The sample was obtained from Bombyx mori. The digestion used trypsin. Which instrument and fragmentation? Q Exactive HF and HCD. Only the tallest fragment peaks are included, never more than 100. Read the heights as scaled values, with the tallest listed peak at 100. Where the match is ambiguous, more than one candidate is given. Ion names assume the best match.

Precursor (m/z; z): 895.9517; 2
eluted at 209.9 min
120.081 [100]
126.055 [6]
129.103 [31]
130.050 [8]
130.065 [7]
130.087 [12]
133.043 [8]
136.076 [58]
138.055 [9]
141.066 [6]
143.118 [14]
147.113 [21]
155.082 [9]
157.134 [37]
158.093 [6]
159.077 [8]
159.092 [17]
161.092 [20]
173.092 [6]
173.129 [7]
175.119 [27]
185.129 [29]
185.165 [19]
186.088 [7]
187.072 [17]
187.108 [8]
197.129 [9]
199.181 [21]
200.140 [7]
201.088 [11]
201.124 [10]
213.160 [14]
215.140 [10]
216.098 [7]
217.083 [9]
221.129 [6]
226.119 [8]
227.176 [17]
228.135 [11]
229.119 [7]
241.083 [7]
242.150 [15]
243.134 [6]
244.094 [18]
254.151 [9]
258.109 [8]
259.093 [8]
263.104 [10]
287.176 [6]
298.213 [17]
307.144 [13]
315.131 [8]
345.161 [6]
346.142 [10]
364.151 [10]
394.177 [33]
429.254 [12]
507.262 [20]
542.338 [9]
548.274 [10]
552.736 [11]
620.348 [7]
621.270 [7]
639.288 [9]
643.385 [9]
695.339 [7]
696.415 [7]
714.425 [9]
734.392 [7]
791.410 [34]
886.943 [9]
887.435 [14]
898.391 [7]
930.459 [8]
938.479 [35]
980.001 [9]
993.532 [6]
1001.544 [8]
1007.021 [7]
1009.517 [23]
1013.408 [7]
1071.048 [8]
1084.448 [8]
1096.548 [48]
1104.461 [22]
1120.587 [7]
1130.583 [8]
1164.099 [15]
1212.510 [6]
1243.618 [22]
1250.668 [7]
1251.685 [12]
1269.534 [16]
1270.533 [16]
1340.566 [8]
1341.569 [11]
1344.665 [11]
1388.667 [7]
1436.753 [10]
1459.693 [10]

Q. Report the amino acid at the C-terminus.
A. Lysine [K].

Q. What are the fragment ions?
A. y1 +K 147.113; y2 +C(cam) 307.144; y3 +S 394.177; y4 +L 507.262; y5 +I 620.348; y6 +N 734.392; y7 +G 791.410; y8 +F 938.479; y9 +A 1009.517; y10 +S 1096.548; y11 +F 1243.618; y12 +T 1344.665; y13 +D 1459.693; b2 +AL 185.129; b5 +FDT 548.274; b6 +F 695.339; y1-H2O 129.103; y1-NH3 130.087; a2 157.134; precursor-H2O++ 886.943; precursor-NH3++ 887.435; int. FDT-H2O 346.142; int. FDT 364.151; immonium F 120.081; immonium C(cam) 133.043

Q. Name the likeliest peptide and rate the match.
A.
1. ALFDTFSAFGNILSC(cam)K	99%

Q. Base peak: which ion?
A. The identity of the m/z 120.081 peak is immonium F: the immonium ion of phenylalanine.

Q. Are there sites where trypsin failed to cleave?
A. The peptide contains none.

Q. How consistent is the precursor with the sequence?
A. Computed m/z 895.9427, giving +10.0 ppm error.

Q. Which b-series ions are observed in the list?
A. b2, b5 and b6.